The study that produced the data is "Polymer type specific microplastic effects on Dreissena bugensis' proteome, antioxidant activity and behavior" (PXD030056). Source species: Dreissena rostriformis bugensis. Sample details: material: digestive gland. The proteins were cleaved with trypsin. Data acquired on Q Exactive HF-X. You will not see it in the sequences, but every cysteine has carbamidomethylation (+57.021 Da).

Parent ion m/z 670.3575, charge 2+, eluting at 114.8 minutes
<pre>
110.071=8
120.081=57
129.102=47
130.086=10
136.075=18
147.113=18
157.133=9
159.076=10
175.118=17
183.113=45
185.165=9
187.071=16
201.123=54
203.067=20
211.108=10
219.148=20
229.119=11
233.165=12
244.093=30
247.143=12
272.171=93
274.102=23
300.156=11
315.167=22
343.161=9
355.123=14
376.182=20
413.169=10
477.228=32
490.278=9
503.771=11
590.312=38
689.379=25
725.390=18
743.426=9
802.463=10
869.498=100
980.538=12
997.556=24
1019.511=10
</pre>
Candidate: N[Deamidated]AGVQPGLQIWR, 80%
Precursor neutral mass: 1338.700 Da
Peak assignments: {"y7": 869.498, "b3": 244.093, "y8": 997.556, "a4": 315.167, "y1": 175.118, "b2": 187.071, "y8-NH3": 980.538, "a2": 159.076, "b4": 343.161}